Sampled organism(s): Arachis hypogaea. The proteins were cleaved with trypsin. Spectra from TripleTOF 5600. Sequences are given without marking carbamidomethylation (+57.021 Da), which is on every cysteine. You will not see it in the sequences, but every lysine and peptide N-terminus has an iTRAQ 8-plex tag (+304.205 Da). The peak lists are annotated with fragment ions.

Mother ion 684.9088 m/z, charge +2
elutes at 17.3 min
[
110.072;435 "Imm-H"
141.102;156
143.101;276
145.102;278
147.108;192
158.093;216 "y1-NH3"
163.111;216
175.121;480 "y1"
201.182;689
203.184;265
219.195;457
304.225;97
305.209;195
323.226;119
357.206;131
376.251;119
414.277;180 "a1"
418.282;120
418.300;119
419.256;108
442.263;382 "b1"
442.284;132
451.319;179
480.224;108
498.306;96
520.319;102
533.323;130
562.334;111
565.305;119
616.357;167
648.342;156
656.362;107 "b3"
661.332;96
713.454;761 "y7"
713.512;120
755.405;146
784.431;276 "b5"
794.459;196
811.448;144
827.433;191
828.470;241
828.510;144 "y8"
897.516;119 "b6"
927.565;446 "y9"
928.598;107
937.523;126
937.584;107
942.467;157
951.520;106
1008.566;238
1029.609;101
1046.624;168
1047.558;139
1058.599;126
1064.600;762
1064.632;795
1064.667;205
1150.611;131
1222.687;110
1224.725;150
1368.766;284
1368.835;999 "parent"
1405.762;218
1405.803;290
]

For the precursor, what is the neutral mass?
Result 1367.803 Da; calc: (m/z − 1.00728) × 2.

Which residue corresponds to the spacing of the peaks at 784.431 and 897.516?
They sit 113.085 apart, and that matches leucine or isoleucine (L/I) (residue mass 113.084).

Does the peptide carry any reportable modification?
No, none to report.

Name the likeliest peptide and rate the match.
HVDGALLALR
How sure: 99%
Also possible: nothing close

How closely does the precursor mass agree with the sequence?
Against the calculated m/z of 684.9169, the error is -11.8 ppm.

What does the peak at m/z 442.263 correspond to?
That's b1 at m/z 442.263, in other words the first residue (H), charge 1+.

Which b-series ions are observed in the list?
b1, b3, b5 and b6.